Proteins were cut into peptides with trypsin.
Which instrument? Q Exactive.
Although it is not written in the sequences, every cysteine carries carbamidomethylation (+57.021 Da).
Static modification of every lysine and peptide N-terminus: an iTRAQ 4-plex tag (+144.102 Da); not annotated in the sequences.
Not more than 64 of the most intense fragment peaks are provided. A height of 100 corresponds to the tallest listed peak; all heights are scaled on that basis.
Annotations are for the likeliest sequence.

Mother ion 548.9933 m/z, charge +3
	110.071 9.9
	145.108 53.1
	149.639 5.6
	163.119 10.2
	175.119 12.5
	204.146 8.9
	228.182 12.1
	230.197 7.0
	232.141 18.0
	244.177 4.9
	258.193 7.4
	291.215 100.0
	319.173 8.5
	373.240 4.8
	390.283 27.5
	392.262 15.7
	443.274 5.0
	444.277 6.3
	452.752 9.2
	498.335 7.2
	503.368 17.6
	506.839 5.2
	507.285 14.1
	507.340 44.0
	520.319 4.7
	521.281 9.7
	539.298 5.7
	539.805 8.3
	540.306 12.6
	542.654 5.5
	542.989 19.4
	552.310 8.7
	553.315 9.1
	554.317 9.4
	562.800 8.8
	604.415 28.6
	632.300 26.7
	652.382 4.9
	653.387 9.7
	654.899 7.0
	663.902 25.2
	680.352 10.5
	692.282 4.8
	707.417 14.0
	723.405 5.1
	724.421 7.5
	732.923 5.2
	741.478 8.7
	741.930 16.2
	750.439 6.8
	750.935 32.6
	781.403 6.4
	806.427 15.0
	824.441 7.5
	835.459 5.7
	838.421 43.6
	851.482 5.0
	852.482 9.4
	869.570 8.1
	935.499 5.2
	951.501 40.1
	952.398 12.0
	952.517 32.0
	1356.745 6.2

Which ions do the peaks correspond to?
110.071 [immonium H] | 145.108 [cleaved tag] | 204.146 [a1] | 232.141 [b1] | 291.215 [y1] | 319.173 [b2] | 390.283 [y2] | 452.752 [b6^2+] | 498.335 [y6-H2O^2+] | 503.368 [y3] | 507.340 [y6^2+] | 521.281 [b7^2+] | 542.989 [precursor-H2O^3+] | 562.800 [b8-H2O^2+] | 604.415 [y4] | 632.300 [b5] | 654.899 [y9-H2O^2+] | 663.902 [y9^2+] | 707.417 [y10^2+] | 741.478 [y5] | 824.441 [PTDKHT internal]

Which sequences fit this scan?
SSPTDKHTLVK [99%]